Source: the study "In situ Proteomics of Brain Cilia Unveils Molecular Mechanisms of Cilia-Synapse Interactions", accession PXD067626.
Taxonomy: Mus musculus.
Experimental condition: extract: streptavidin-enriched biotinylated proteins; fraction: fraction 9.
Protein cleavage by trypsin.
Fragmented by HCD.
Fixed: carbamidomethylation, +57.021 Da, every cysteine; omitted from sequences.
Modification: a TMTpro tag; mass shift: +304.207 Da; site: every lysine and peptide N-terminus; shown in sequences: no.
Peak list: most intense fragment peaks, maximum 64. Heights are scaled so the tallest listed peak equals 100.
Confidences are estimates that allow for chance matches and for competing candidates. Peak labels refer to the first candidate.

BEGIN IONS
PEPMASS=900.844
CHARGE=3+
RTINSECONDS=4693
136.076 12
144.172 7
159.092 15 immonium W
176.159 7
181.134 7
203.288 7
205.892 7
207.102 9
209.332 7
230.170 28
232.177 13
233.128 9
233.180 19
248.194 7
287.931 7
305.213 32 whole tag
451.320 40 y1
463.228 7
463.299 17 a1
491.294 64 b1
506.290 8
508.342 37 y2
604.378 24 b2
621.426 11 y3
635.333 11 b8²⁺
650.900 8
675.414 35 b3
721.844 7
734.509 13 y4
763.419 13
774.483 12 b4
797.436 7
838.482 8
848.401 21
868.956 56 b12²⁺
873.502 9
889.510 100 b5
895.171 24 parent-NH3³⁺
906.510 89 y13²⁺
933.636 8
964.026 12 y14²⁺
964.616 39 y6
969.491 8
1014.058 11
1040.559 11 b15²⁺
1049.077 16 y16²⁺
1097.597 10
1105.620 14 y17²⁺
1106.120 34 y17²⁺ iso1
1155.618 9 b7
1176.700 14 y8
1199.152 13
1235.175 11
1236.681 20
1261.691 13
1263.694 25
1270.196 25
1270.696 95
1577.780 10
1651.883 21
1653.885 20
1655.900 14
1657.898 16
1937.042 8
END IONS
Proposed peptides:
1) WLAVDHENVRPDMVLLGK (0.99)
Modifications: only the fixed ones; Molecular formula: C110[13C]14H200N28[15N]4O32S; Calculated monoisotopic mass: 2699.5078 Da; Share of listed intensity explained: 56%; Cleavages seen: 13 of 17; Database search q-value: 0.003; Taxon: Mus musculus; Neutral mass: 2699.510 Da